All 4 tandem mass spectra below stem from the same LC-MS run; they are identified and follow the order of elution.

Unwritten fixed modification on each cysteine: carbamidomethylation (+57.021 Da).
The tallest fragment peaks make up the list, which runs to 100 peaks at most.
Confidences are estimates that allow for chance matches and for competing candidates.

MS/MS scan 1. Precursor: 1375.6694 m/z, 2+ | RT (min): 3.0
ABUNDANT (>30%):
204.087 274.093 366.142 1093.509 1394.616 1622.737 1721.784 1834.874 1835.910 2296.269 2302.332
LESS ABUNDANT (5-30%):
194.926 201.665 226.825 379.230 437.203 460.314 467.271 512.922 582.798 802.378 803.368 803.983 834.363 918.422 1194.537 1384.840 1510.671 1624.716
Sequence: ALYDNPEILVLDEATSALDNETESK [90%]
Labelled peaks:
1834.87 → y(17)
1721.78 → y(16)
1622.74 → y(15)
1093.51 → y(10)
1394.62 → y(13)
803.37 → b(7)
918.42 → y(8)-NH3
1194.54 → y(11)

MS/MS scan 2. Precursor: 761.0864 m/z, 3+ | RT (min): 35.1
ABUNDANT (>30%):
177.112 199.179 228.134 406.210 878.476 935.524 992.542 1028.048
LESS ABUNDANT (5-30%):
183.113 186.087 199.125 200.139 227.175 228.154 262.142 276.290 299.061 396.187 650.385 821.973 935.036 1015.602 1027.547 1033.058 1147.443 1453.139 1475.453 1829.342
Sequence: INANLNNDLGNLLNRLLGMAK [90%]
Labelled peaks:
228.13 → b(2)
878.48 → y(16)++
1028.05 → y(19)++ isotope
199.18 → int(LL-CO)
406.21 → y(4)
935.52 → y(17)++ isotope
935.04 → y(17)++
1027.55 → y(19)++
650.39 → y(12)++
1015.60 → y(9)
396.19 → b(4)-NH3
186.09 → int(NA)
227.18 → int(LL)
200.14 → a(2)

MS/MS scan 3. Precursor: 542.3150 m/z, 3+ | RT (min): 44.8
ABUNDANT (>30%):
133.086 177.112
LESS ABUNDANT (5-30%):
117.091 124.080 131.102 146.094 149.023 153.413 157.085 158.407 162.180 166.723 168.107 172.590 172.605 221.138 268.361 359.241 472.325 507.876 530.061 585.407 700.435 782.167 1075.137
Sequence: GAVNIDEILDLLAIR [90%]
Labelled peaks:
585.41 → y(5)
700.44 → y(6)
472.33 → y(4)
359.24 → y(3)

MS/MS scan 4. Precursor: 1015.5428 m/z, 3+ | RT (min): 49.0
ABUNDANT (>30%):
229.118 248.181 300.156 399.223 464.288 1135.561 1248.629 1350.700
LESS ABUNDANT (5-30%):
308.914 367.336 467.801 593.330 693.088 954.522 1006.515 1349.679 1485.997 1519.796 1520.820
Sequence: DIAVLTGGQVISEELGLTLENAEVEFLGK [90%]
Labelled peaks:
300.16 → b(3)
399.22 → b(4)
229.12 → b(2)
1135.56 → y(10)
1248.63 → y(11)
464.29 → y(4)
1006.52 → y(9)
593.33 → y(5)
954.52 → b(10)
1520.82 → y(14) isotope
1519.80 → y(14)
1349.68 → y(12)

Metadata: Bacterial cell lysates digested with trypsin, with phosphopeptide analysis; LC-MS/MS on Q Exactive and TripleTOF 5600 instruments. Recorded for this sample: organism: Helicobacter pylori. Cleaved with trypsin.